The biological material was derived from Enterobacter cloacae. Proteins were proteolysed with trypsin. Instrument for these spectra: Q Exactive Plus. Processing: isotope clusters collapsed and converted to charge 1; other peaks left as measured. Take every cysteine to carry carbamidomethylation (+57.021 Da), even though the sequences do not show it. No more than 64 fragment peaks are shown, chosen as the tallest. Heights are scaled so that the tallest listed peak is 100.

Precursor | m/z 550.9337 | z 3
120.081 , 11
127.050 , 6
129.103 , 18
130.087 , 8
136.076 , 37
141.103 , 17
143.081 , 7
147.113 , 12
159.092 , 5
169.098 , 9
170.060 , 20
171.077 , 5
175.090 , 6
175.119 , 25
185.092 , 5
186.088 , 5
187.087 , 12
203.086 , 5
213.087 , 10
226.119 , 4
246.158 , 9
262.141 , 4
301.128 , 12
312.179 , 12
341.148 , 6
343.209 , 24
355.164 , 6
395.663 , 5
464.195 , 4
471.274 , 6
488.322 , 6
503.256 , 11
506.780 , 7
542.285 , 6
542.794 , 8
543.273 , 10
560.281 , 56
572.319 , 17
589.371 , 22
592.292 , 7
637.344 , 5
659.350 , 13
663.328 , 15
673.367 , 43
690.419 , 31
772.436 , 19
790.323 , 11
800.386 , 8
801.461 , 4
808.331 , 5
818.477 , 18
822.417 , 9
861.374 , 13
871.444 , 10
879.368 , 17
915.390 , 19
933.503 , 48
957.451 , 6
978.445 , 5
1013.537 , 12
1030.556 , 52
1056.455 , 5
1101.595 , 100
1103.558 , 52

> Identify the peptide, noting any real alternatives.
YHYEQSAVTTQPAR 99%

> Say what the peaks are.
673.37 (y_6) | 136.08 (Imm-Y) | 175.12 (y_1) | 343.21 (y_3) | 772.44 (y_7) | 572.32 (y_5) | 879.37 (b_7) | 301.13 (b_2) | 790.32 (b_6-H2O) | 246.16 (y_2) | 471.27 (y_4) | 978.45 (b_8) | 395.66 (b_6-H2O++) | 808.33 (b_6) | 464.20 (b_3)